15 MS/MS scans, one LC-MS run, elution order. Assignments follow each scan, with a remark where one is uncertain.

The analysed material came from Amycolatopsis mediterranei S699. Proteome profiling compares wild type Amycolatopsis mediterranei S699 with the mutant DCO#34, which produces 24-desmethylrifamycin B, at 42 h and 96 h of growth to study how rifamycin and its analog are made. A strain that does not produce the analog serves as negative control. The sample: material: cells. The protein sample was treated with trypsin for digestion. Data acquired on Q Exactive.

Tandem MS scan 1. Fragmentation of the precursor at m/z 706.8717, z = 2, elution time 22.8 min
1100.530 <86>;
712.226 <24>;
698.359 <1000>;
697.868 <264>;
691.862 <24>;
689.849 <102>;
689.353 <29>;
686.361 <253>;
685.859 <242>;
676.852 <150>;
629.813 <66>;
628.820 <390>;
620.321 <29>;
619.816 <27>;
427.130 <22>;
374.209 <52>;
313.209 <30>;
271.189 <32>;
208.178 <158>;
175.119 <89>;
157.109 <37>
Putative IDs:
* RRPGELSGGEAQR	90%
Calculated mass: 1411.7280 Da
Bond coverage: 4 of 12
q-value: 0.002
Protein's organism: Amycolatopsis mediterranei
Assignments:
m/z 698.359: precursor-NH3^2
m/z 628.820: y12^2
m/z 697.868: precursor-H2O^2
m/z 175.119: y1
m/z 1100.530: y11
m/z 374.209: y3
m/z 157.109: y1-H2O
m/z 313.209: b2
m/z 620.321: b12^2+i
m/z 619.816: b12^2

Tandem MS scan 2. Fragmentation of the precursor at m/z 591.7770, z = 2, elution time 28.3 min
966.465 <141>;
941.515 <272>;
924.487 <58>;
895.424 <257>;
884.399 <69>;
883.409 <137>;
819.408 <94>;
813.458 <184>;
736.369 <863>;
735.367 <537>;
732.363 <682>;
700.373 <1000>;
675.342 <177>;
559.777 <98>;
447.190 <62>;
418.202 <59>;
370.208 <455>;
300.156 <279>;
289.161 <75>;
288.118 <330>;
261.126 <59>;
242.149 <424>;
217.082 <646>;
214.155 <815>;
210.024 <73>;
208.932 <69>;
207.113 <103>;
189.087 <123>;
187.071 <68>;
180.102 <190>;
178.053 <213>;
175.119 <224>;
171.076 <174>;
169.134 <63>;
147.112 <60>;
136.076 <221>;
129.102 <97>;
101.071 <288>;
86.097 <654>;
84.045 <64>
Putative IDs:
* TDAYGGSLENR	90%
Calculated mass: 1181.5313 Da
Bond coverage: 7 of 10
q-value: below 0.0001
Protein's organism: Amycolatopsis mediterranei
Assignments:
m/z 732.363: y7
m/z 86.097: immonium L/I
m/z 217.082: b2
m/z 288.118: b3
m/z 895.424: y8
m/z 175.119: y1
m/z 136.076: immonium Y
m/z 675.342: y6
m/z 966.465: y9
m/z 189.087: a2
m/z 289.161: y2
m/z 84.045: immonium E-H2O
m/z 418.202: y3

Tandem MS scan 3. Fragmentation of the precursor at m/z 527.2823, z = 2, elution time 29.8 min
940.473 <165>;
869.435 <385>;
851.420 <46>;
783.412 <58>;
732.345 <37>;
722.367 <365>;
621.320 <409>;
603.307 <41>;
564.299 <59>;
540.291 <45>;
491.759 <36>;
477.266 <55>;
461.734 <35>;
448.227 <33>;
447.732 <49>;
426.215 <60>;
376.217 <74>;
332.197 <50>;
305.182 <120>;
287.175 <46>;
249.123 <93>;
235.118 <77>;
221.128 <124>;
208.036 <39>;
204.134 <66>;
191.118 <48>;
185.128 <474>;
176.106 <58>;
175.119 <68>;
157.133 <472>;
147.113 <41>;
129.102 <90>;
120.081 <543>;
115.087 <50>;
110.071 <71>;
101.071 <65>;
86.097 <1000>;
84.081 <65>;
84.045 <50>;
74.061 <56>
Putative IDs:
* IAFTGSTATGK	99%
Calculated mass: 1052.5502 Da
Bond coverage: 10 of 10
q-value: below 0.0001
Protein's organism: Amycolatopsis mediterranei
Assignments:
m/z 86.097: immonium L/I
m/z 120.081: immonium F
m/z 185.128: b2
m/z 157.133: a2
m/z 621.320: y7
m/z 869.435: y9
m/z 722.367: y8
m/z 940.473: y10
m/z 221.128: internal FT-CO
m/z 305.182: y3
m/z 249.123: internal FT
m/z 129.102: y1-H2O
m/z 376.217: y4
m/z 204.134: y2
m/z 84.081: immonium K-NH3
m/z 426.215: y9-H2O^2
m/z 564.299: y6
m/z 74.061: immonium T
m/z 477.266: y5
m/z 332.197: b3
m/z 287.175: y3-H2O
m/z 851.420: y9-H2O
m/z 147.113: y1
m/z 603.307: y7-H2O
m/z 461.734: y10-H2O^2

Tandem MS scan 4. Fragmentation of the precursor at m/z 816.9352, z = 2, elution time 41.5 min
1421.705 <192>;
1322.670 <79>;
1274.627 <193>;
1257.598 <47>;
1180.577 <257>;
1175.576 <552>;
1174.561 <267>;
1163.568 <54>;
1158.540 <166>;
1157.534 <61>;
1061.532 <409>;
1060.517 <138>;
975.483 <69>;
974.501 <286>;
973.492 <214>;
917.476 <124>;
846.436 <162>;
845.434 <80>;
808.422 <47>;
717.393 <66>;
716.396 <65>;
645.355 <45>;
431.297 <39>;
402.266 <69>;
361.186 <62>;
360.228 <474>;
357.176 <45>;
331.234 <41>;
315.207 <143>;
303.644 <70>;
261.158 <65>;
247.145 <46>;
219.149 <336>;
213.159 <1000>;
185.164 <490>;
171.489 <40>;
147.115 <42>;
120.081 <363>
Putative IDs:
* VLFVNSGAEANEAALK	99%
Calculated mass: 1631.8519 Da
Bond coverage: 12 of 15
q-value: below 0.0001
Protein's organism: Amycolatopsis mediterranei
Assignments:
m/z 213.159: b2
m/z 185.164: a2
m/z 360.228: b3
m/z 120.081: immonium F
m/z 219.149: internal FV-CO
m/z 1174.561: y12
m/z 973.492: y10
m/z 1060.517: y11
m/z 917.476: b9
m/z 845.434: y8
m/z 402.266: y4
m/z 717.393: b7
m/z 261.158: internal LF
m/z 716.396: y7
m/z 361.186: internal FVN
m/z 1157.534: y12-NH3
m/z 808.422: precursor-NH3^2
m/z 247.145: internal FV
m/z 645.355: y6
m/z 147.115: y1
m/z 331.234: y3

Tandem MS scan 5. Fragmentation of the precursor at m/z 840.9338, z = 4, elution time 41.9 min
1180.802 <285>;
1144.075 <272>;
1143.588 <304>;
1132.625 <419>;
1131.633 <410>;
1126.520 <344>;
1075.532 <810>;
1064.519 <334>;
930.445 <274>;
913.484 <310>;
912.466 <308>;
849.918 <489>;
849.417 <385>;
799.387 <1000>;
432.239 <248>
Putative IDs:
* LGDSVTTDHISPAGAIKPGTPAAQYLTEHGVEK	60%
Assignments:
m/z 799.387: y7
m/z 1075.532: y9
m/z 849.918: y16^2+i
m/z 849.417: y16^2
m/z 1126.520: b11
m/z 913.484: y17^2
m/z 912.466: y8
m/z 1143.588: b24^2
m/z 432.239: y4

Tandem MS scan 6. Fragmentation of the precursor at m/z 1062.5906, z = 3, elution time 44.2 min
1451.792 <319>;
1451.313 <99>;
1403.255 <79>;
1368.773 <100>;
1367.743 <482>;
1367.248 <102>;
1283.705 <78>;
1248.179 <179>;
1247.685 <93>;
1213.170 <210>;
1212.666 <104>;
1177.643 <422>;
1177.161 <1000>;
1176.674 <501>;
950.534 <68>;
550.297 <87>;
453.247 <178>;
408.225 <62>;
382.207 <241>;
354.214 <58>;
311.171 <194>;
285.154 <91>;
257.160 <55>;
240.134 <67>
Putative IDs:
* AAAAPAPAAAAPAAAAAPAAPAARPAAAVSPELAALR	60%
Assignments:
m/z 1176.674: y26^2
m/z 382.207: b5
m/z 311.171: internal AAAP
m/z 1248.179: y28^2+i
m/z 453.247: b6
m/z 1367.248: y31^2
m/z 1451.313: y33^2
m/z 1247.685: y28^2
m/z 285.154: b4
m/z 550.297: b7
m/z 950.534: y20^2
m/z 240.134: internal AAP
m/z 408.225: internal PAPAA
m/z 354.214: a5
m/z 257.160: a4

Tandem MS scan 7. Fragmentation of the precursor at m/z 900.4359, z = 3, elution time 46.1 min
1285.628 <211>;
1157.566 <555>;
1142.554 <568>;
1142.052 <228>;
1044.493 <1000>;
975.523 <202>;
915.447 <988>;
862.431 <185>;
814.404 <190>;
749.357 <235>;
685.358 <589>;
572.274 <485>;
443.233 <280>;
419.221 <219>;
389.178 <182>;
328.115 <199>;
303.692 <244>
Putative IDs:
* ESEAGGITQHIGAYQIETELEGNPR	90%
Calculated mass: 2698.2835 Da
Bond coverage: 9 of 24
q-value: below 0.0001
Protein's organism: Amycolatopsis mediterranei
Assignments:
m/z 1044.493: y9
m/z 915.447: y8
m/z 685.358: y6
m/z 1142.554: y21^2+i
m/z 1157.566: y10
m/z 572.274: y5
m/z 443.233: y4
m/z 1142.052: y21^2
m/z 1285.628: y11
m/z 328.115: b3-H2O
m/z 814.404: y7

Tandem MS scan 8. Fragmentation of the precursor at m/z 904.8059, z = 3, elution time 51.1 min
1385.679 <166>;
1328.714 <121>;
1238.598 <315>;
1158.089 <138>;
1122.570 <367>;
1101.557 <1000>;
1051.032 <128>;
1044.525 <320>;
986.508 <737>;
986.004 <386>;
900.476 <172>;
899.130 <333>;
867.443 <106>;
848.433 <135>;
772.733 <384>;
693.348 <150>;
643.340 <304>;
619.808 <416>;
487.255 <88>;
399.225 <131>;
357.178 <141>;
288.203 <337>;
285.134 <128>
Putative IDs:
* LGLDAGSKPFELVFHGGSGSLPEEIR	90%
Calculated mass: 2711.3919 Da
Bond coverage: 9 of 25
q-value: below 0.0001
Protein's organism: Amycolatopsis mediterranei
Assignments:
m/z 1101.557: y11
m/z 986.508: y18^2+i
m/z 619.808: y12^2
m/z 986.004: y18^2
m/z 288.203: y2
m/z 899.130: precursor-NH3^3
m/z 1044.525: y10
m/z 1238.598: y12
m/z 643.340: y5
m/z 900.476: y8
m/z 1385.679: y13
m/z 693.348: y13^2
m/z 357.178: internal GLDA
m/z 399.225: b4
m/z 285.134: internal FH
m/z 487.255: internal PFEL

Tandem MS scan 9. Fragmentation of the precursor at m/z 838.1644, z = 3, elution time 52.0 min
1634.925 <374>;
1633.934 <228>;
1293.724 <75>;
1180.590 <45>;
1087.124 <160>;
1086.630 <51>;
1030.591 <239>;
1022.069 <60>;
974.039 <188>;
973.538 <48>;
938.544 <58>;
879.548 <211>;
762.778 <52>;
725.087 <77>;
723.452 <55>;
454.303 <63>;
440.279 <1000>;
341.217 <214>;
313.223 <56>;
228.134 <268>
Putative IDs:
* GGIILIAATNRPDILDPALLRPGR	60%
Assignments:
m/z 440.279: y8^2
m/z 1634.925: b16+i
m/z 228.134: b3
m/z 1633.934: b16
m/z 341.217: b4
m/z 879.548: y8
m/z 454.303: b5
m/z 313.223: a4
m/z 1086.630: y20^2
m/z 973.538: y18^2

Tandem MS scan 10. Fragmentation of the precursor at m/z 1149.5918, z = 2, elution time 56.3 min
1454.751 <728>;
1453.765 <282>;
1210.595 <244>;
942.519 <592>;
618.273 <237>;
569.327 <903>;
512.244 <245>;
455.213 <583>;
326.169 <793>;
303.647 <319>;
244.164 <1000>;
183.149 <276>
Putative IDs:
* AGVPIDEYPWEVPYLPIDPK	60%
Assignments:
m/z 244.164: y2
m/z 569.327: y5
m/z 326.169: internal PID
m/z 942.519: y8
m/z 455.213: internal PIDE
m/z 1453.765: y12
m/z 618.273: internal PIDEY

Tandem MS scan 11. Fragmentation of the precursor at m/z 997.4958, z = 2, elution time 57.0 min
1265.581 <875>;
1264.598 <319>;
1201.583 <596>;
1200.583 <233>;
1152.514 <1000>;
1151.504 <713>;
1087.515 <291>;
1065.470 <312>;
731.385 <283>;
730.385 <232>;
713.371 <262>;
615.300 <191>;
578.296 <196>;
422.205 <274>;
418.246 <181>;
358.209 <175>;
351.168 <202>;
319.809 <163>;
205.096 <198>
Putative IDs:
* FGLGAGQVISGWDQGVAGM[Oxidation]K	90%
Calculated mass: 1992.9727 Da
Bond coverage: 6 of 19
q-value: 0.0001
Protein's organism: Amycolatopsis mediterranei
Assignments:
m/z 1152.514: y11+i
m/z 1151.504: y11
m/z 1264.598: y12
m/z 1087.515: y11-CH4SO
m/z 422.205: y4
m/z 713.371: b8-NH3
m/z 730.385: b8
m/z 351.168: y3
m/z 205.096: b2
m/z 578.296: y6
m/z 358.209: y4-CH4SO

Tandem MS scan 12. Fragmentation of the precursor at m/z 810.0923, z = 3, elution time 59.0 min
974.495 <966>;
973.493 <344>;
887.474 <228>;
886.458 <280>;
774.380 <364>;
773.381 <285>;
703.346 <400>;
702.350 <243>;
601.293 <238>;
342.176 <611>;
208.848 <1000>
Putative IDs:
* VNQIGTLSETLDAISLATSFGYK	90%
Calculated mass: 2427.2533 Da
Bond coverage: 6 of 22
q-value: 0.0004
Protein's organism: Amycolatopsis mediterranei
Assignments:
m/z 342.176: b3
m/z 973.493: y9
m/z 773.381: y7
m/z 886.458: y8
m/z 702.350: y6
m/z 601.293: y5

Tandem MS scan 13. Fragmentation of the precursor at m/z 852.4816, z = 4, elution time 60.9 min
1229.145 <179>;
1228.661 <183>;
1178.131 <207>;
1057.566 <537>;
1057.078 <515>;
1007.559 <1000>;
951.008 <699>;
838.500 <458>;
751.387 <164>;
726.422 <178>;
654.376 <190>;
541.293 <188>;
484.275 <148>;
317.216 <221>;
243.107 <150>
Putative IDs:
* AILQDIAILTGGQVISEDVGLKLENADLSLLGK	90%
Calculated mass: 3405.8971 Da
Bond coverage: 8 of 32
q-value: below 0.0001
Protein's organism: Amycolatopsis mediterranei
Assignments:
m/z 951.008: y18^2
m/z 1057.078: y20^2
m/z 838.500: b8
m/z 317.216: y3
m/z 1178.131: y23^2
m/z 654.376: b6
m/z 541.293: b5
m/z 1228.661: y24^2
m/z 243.107: internal GGQ

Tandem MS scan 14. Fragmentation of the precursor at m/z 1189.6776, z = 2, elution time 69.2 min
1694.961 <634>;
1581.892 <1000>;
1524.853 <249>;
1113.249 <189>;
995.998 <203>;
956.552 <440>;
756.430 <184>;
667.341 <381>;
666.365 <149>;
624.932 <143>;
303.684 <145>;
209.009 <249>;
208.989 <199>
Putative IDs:
* NALNTAVIGGADLVITVGGTGVLPR	60%
Assignments:
m/z 1581.892: y17
m/z 1694.961: y18
m/z 956.552: y10
m/z 667.341: b7-NH3
m/z 1524.853: y16
m/z 756.430: y8
m/z 666.365: b7-H2O

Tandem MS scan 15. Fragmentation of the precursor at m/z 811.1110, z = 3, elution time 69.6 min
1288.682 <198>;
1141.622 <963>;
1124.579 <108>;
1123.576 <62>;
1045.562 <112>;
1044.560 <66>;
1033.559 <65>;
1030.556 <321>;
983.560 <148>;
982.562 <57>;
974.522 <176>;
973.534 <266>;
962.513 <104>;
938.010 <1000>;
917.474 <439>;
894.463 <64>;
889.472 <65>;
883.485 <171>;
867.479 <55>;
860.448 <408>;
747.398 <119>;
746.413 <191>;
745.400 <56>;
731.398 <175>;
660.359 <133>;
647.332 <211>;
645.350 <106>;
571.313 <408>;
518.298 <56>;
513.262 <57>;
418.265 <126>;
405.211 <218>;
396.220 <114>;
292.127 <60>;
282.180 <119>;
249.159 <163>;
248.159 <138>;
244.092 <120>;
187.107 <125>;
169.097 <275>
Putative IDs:
* LYQLAAAGELLFPAINVNDAVTK	99%
Calculated mass: 2430.3159 Da
Bond coverage: 15 of 22
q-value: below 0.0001
Protein's organism: Amycolatopsis mediterranei
Assignments:
m/z 1141.622: y11
m/z 917.474: b9
m/z 571.313: y11^2
m/z 860.448: y8
m/z 1030.556: b10
m/z 169.097: internal PA
m/z 973.534: y9
m/z 405.211: b3
m/z 647.332: y6
m/z 1288.682: y12
m/z 746.413: y7
m/z 731.398: b7
m/z 249.159: a2
m/z 248.159: y2
m/z 660.359: b6
m/z 418.265: y4
m/z 282.180: internal PAI
m/z 1124.579: y11-NH3
m/z 1044.560: y10
m/z 889.472: a9
m/z 292.127: internal YQ
m/z 518.298: b4